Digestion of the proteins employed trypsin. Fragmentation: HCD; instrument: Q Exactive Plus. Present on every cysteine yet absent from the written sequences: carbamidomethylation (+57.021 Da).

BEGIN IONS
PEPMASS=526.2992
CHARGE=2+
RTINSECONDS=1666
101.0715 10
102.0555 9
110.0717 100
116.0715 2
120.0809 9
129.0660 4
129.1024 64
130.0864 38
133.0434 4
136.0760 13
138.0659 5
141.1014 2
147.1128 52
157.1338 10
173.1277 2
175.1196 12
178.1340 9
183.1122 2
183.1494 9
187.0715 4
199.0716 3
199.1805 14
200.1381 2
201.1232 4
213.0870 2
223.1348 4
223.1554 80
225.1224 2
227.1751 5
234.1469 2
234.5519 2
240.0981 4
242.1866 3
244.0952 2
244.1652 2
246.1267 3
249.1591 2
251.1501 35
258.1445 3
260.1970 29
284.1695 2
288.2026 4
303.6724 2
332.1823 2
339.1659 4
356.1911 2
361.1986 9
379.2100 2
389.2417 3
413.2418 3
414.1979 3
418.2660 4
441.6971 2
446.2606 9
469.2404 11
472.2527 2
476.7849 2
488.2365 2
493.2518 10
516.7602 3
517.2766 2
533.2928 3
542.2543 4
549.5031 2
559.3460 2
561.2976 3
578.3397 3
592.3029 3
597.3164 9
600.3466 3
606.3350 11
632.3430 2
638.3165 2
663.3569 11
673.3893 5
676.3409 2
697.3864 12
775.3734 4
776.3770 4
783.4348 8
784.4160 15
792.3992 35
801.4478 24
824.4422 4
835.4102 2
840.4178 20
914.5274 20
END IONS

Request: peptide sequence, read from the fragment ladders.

The precursor at m/z 526.2992, charge 2+, has a neutral mass of 1050.584 Da.

y series, read from the C-terminus, beginning at water plus a proton (19.018):
y1 147.1128: +128.0950 = K
y2 260.1970: +113.0842 = L/I
y3 389.2417: +129.0447 = E
y4 446.2606: +57.0189 = G
y5 559.3460: +113.0854 = L/I
y6 673.3893: +114.0433 = N
y7 801.4478: +128.0585 = Q
y8 914.5274: +113.0796 = L/I
Gap from the last y ion to MH+: 137.06 = H

b ladder (N-terminus first), start = proton (1.007):
b2 251.1501: +250.1428 = perhaps H + L/I (order unknown)
b3 379.2100: +128.0599 = Q
b4 493.2518: +114.0418 = N
b5 606.3350: +113.0832 = L/I
b6 663.3569: +57.0219 = G
b7 792.3992: +129.0423 = E
Whole peptide (MH+, less water) minus the last b ion: 241.18 = perhaps K + L/I (order unknown)

Peptide match HIQNIGEIK; calc. mass 1050.582 Da. The ladders do not distinguish L from I.

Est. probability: 0.99
Ion assignments:
  101.0715 Imm-Q
  102.0555 Imm-E
  110.0717 Imm-H
  129.1024 y_1-18
  130.0864 y_1-17
  147.1128 y_1
  187.0715 GE internal
  223.1554 a_2
  242.1866 y_2-18
  251.1501 b_2
  260.1970 y_2
  303.6724 b_5^2
  332.1823 b_6^2
  356.1911 IQN internal
  361.1986 b_3-18
  379.2100 b_3
  389.2417 y_3
  413.2418 IGEI internal
  414.1979 NIGE internal
  446.2606 y_4
  493.2518 b_4
  559.3460 y_5
  578.3397 a_5
  606.3350 b_5
  663.3569 b_6
  673.3893 y_6
  775.3734 b_7-17
  783.4348 y_7-18
  784.4160 y_7-17
  792.3992 b_7
  801.4478 y_7
  914.5274 y_8